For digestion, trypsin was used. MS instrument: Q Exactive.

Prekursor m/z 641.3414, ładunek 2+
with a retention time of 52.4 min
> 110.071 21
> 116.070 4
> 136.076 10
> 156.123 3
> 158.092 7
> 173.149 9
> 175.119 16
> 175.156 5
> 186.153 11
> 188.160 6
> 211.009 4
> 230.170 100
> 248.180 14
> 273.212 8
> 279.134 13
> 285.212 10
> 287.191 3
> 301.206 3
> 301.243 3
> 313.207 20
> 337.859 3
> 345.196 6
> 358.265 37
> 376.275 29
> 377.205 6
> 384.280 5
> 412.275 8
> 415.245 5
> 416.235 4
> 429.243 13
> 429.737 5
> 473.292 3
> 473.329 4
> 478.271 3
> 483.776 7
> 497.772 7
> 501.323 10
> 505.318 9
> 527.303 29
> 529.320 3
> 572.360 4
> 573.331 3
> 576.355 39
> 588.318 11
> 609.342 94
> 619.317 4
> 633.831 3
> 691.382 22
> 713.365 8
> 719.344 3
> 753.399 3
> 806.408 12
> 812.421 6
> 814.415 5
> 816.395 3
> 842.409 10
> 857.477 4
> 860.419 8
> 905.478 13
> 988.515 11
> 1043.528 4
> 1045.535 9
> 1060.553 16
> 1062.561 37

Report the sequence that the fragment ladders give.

Precursor m/z = 641.3414, charge = 2+, neutral mass = 1280.668 Da.

y ladder, read from the C-terminal end, beginning with water plus a proton (19.018):
y1 376.275: +357.257 = K(+229.16)
y2 505.318: +129.043 = E
y3 576.355: +71.037 = A
y4 691.382: +115.027 = D
y5 806.408: +115.026 = perhaps D
y6 905.478: +99.070 = V
How far from the last y ion to MH+? 376.20 = M(+15.99) with the terminal +229.16

Putting the steps together: [TMT6plex]-M[Oxidation]V[115.026]DAEK[TMT6plex]. This is not a full sequence.

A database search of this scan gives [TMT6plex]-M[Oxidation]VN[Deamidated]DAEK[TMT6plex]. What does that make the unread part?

115.026: N[Deamidated], 115.027 by calculation
Calculated mass 1280.669 Da; observed 1280.668 Da.

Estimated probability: 0.99
Ion assignments: y_1 at 376.28, y_2 at 505.32, y_3 at 576.36, y_4 at 691.38, y_5 at 806.41, y_6 at 905.48, b_1 at 377.21, y_1-H2O at 358.27, b_2-CH4SO at 412.28, b_3-CH4SO at 527.30, b_5-CH4SO at 713.37, b_6-CH4SO at 842.41, precursor-CH4SO++ at 609.34, tag ion at 230.17